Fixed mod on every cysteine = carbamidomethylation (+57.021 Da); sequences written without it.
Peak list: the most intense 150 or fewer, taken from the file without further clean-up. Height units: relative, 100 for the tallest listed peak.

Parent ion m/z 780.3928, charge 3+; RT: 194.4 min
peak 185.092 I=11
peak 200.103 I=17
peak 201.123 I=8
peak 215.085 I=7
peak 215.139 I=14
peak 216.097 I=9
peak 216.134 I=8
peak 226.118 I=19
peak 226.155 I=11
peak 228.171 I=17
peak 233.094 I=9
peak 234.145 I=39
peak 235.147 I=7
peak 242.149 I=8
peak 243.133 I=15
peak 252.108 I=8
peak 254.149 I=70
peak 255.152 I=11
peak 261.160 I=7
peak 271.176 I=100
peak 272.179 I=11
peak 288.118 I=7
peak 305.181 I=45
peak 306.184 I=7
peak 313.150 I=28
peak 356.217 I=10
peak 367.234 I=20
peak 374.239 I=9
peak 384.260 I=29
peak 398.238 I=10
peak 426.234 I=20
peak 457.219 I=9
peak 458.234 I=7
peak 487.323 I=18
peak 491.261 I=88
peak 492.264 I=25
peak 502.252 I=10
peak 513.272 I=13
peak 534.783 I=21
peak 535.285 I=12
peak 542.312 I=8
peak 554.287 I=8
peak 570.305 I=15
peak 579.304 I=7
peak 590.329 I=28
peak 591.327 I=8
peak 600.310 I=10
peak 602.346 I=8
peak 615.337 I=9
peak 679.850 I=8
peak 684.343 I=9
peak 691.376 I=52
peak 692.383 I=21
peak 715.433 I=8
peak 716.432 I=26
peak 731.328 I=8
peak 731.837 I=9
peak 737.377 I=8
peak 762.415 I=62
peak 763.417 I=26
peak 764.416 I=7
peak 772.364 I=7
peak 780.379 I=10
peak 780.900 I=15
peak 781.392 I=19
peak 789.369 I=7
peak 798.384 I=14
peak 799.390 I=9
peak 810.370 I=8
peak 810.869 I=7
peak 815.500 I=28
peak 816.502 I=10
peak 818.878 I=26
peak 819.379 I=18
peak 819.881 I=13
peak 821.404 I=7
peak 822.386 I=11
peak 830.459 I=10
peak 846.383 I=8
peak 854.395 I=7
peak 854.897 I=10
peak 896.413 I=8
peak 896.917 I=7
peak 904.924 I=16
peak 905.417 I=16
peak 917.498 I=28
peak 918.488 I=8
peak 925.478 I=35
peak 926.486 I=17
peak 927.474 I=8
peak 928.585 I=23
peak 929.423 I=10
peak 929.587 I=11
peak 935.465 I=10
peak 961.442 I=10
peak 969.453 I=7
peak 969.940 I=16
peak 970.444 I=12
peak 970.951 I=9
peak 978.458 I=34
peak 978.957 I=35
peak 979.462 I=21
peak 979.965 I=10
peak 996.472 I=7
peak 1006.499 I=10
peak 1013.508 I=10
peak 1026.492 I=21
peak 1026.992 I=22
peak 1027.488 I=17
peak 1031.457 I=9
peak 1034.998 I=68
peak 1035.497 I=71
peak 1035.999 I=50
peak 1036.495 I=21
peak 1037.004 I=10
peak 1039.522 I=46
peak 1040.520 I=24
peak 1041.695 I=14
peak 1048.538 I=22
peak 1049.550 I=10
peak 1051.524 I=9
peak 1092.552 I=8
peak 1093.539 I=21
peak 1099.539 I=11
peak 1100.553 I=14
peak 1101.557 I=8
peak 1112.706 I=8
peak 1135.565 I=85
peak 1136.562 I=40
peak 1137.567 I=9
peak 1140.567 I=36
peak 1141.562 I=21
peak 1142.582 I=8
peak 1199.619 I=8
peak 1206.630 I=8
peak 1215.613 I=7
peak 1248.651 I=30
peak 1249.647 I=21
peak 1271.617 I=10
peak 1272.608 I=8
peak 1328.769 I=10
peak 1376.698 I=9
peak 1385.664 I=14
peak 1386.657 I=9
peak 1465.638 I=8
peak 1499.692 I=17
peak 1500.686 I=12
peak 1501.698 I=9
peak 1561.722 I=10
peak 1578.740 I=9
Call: [Carbamyl]-VKLFTAHNNMTNYATVWASK, 0.95
PTMs: carbamylation on the N-terminus
Chemical formula: C105H159N29O30S
Calculated monoisotopic mass: 2338.1528 Da
Backbone bonds with an ion: 17 of 19
Species: Homo sapiens
Peak identities: 234.145 = y2 +SK; 305.181 = y3 +A; 491.261 = y4 +W; 590.329 = y5 +V; 691.376 = y6 +T; 762.415 = y7 +A; 925.478 = y8 +Y; 1039.522 = y9 +N; 1140.567 = y10 +T; 1271.617 = y11 +M; 1385.664 = y12 +N; 1499.692 = y13 +N; 818.878 = y14++ +H; 854.395 = y15++ +A; 904.924 = y16++ +T; 978.458 = y17++ +F; 1034.998 = y18++ +L; 271.176 = b2 +[Carbamyl]-VK; 384.260 = b3 +L; 534.783 = b9++; 216.134 = y2-H2O; 810.370 = y14-NH3++; 896.413 = y16-NH3++; 969.453 = y17-H2O++; 969.940 = y17-NH3++; 1026.492 = y18-NH3++; 254.149 = b2-NH3; 367.234 = b3-NH3; 1051.524 = b9-NH3; 201.123 = int. TV; 215.085 = int. MT-H2O; 216.097 = int. TN; 233.094 = int. MT; 252.108 = int. HN; 261.160 = int. LF; 457.219 = int. FTAH; 235.147 = y2 iso1; 255.152 = b2-NH3 iso1; 272.179 = b2 iso1; 306.184 = y3 iso1; 492.264 = y4 iso1; 535.285 = b9++ iso1; 591.327 = y5 iso1; 692.383 = y6 iso1; 763.417 = y7 iso1; 764.416 = y7 iso2; 810.869 = y14-NH3++ iso1; 819.379 = y14++ iso1; 819.881 = y14++ iso2; 854.897 = y15++ iso1; 896.917 = y16-NH3++ iso1; 926.486 = y8 iso1; 970.444 = y17-NH3++ iso1; 970.951 = y17-NH3++ iso2; 978.957 = y17++ iso1; 979.462 = y17++ iso2; 979.965 = y17++ iso3; 1026.992 = y18-NH3++ iso1; 1027.488 = y18-NH3++ iso2; 1035.497 = y18++ iso1; 1035.999 = y18++ iso2; 1036.495 = y18++ iso3; 1040.520 = y9 iso1; 1141.562 = y10 iso1; 1386.657 = y12 iso1; 1500.686 = y13 iso1; 1501.698 = y13 iso2
Further peaks fit a co-eluting peptide: SPQISMSDIDLNLK (2+), giving 185.092 = b2; 313.150 = b3; 374.239 = y3; 426.234 = b4; 487.323 = y4; 602.346 = y5; 715.433 = y6; 830.459 = y7; 917.498 = y8; 1048.538 = y9; 1135.565 = y10; 1248.651 = y11

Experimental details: The analysed material came from Homo sapiens. Sample conditions: strain: LoVo. Digestion of the proteins employed trypsin. The peptide ions were fragmented by HCD.